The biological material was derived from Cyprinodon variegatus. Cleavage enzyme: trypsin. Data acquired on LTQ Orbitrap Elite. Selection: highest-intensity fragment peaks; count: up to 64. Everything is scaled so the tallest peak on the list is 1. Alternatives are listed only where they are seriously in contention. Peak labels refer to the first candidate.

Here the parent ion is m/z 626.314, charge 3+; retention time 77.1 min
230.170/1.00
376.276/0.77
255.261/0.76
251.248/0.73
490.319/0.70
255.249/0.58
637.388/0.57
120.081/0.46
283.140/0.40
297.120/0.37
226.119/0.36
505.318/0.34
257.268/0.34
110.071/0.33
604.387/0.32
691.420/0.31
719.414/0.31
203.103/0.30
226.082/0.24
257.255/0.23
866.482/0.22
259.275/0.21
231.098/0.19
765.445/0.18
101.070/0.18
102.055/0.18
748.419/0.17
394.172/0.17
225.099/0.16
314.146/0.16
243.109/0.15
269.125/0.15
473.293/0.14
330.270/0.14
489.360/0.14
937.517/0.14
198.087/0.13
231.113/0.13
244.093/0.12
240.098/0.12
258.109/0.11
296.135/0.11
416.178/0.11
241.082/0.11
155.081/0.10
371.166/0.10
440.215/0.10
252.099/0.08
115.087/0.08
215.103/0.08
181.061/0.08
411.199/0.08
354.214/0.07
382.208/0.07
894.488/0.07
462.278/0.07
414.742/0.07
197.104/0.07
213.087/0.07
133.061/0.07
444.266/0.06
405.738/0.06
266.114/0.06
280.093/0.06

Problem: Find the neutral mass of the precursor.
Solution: Evaluating 3 × (m/z − 1.00728) gives 1875.920 Da.

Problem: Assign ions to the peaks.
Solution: 101.070 immonium Q, 102.055 immonium E, 120.081 immonium F, 203.103 a2, 213.087 b2-H2O, 230.170 intact tag, 231.098 b2, 283.140 internal-QGP, 376.276 y1, 382.208 internal-GPQV, 411.199 internal-QGPQ, 416.178 b4, 440.215 internal-PQVD, 473.293 y2-NH3, 490.319 y2, 637.388 y3, 748.419 y4-NH3, 765.445 y4, 894.488 y5

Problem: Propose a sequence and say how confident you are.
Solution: TEQGPQVDQEQFNK[TMT6plex] (confident)

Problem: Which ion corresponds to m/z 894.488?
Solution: m/z: 894.488 | Ion: y5 | Description: the last 5 residues (EQFNK), charge 1+

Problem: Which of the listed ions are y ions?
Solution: y1, y2, y3, y4 and y5.

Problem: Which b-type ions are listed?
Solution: b2 and b4.